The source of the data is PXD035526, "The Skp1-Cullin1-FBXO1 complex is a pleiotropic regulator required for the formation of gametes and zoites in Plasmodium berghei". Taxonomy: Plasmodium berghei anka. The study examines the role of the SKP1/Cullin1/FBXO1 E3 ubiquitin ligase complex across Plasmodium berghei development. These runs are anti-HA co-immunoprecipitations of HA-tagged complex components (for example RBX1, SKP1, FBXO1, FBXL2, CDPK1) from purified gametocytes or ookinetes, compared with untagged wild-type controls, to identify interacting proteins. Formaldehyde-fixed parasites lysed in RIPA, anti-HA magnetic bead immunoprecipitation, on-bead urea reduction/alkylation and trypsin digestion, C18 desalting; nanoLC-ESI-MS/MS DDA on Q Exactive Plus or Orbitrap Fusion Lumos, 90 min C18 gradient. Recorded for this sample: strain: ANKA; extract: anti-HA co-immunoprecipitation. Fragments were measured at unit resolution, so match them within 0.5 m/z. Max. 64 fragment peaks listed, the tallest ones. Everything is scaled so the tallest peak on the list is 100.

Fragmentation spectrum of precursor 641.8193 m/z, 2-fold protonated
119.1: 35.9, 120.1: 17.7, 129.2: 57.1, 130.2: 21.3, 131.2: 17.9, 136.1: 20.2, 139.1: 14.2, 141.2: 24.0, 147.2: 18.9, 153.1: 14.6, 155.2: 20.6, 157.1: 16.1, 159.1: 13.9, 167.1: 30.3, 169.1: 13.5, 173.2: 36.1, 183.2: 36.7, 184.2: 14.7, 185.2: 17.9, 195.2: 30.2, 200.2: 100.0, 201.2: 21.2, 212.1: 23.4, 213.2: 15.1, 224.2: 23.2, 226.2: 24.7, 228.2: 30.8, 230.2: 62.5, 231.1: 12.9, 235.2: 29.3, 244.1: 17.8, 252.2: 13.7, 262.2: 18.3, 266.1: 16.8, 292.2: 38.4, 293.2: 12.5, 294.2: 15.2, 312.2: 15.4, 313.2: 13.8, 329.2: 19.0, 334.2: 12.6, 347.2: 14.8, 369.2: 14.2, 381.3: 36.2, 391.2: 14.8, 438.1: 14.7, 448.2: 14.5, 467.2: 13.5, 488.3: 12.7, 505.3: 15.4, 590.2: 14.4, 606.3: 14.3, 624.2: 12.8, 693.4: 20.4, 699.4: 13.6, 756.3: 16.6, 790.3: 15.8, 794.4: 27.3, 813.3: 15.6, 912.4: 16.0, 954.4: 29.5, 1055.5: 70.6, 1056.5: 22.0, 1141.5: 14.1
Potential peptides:
1. NITC(cam)TSTGTSLK | confident
Mods: carbamidomethylation on C4; Elemental formula: C51H91N15O21S; Mass error: +0.5 ppm; Matched intensity: 34%; Neutral mass: 1281.624 Da
Peak identities:
119.1: 35.9 <unknown>, 120.1: 17.7 <unknown>, 129.2: 57.1 <y1-H2O>, 130.2: 21.3 <unknown>, 131.2: 17.9 <unknown>, 136.1: 20.2 <unknown>, 139.1: 14.2 <unknown>, 141.2: 24.0 <unknown>, 147.2: 18.9 <y1>, 153.1: 14.6 <unknown>, 155.2: 20.6 <unknown>, 157.1: 16.1 <unknown>, 159.1: 13.9 <unknown>, 167.1: 30.3 <unknown>, 169.1: 13.5 <unknown>, 173.2: 36.1 <unknown>, 183.2: 36.7 <unknown>, 184.2: 14.7 <unknown>, 185.2: 17.9 <unknown>, 195.2: 30.2 <unknown>, 200.2: 100.0 <a2>, 201.2: 21.2 <unknown>, 212.1: 23.4 <unknown>, 213.2: 15.1 <unknown>, 224.2: 23.2 <unknown>, 226.2: 24.7 <unknown>, 228.2: 30.8 <b2>, 230.2: 62.5 <unknown>, 231.1: 12.9 <unknown>, 235.2: 29.3 <unknown>, 244.1: 17.8 <unknown>, 252.2: 13.7 <unknown>, 262.2: 18.3 <unknown>, 266.1: 16.8 <unknown>, 292.2: 38.4 <unknown>, 293.2: 12.5 <unknown>, 294.2: 15.2 <unknown>, 312.2: 15.4 <b3-NH3>, 313.2: 13.8 <unknown>, 329.2: 19.0 <b3>, 334.2: 12.6 <unknown>, 347.2: 14.8 <y3>, 369.2: 14.2 <unknown>, 381.3: 36.2 <unknown>, 391.2: 14.8 <unknown>, 438.1: 14.7 <unknown>, 448.2: 14.5 <y4>, 467.2: 13.5 <unknown>, 488.3: 12.7 <y5-NH3>, 505.3: 15.4 <y5>, 590.2: 14.4 <b5>, 606.3: 14.3 <y6>, 624.2: 12.8 <unknown>, 693.4: 20.4 <y7>, 699.4: 13.6 <unknown>, 756.3: 16.6 <unknown>, 790.3: 15.8 <unknown>, 794.4: 27.3 <y8>, 813.3: 15.6 <unknown>, 912.4: 16.0 <unknown>, 954.4: 29.5 <y9>, 1055.5: 70.6 <y10>, 1056.5: 22.0 <y10 isotope>, 1141.5: 14.1 <unknown>